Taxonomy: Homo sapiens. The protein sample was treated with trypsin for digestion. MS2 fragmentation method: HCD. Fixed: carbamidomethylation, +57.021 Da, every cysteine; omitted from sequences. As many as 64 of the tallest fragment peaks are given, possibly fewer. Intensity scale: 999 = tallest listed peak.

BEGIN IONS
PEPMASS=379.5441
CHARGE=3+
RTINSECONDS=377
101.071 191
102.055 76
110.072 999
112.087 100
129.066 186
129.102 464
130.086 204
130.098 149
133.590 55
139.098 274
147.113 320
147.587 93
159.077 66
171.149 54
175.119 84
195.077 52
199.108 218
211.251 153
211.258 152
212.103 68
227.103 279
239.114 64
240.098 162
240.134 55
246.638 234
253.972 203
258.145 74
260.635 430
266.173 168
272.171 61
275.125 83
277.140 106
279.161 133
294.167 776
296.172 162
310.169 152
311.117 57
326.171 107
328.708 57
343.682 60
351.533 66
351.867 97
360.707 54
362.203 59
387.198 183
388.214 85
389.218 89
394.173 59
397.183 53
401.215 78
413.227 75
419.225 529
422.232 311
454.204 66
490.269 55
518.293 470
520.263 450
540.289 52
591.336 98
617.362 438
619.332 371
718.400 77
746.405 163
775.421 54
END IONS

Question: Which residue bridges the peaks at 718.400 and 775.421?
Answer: The two peaks differ by 57.021; this matches glycine (G), residue mass 57.021.

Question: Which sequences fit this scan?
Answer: RHPEVVGSQK
Est. probability: 0.99

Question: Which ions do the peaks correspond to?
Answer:
ion	m/z
Imm-Q	101.071
Imm-E	102.055
Imm-H	110.072
Imm-R-NH3	112.087
y1-H2O	129.102
y1-NH3	130.086
y1	147.113
b2 2+	147.587
int(PE-CO)	199.108
int(PE)	227.103
y2-NH3	258.145
b4 2+	260.635
a2	266.173
b2-NH3	277.140
b2	294.167
b5 2+	310.169
int(PEV)	326.171
y3	362.203
b7 2+	388.214
y4-H2O	401.215
y8-H2O 2+	413.227
y4	419.225
y8 2+	422.232
y5	518.293
b4	520.263
a5	591.336
y6	617.362
b5	619.332
b6	718.400
y7	746.405
b7	775.421

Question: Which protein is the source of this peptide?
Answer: Zinc finger BED domain-containing protein 4 (ZBED4, O75132), residues 504 to 513.

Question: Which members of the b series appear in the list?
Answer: b2, b4, b5, b6 and b7.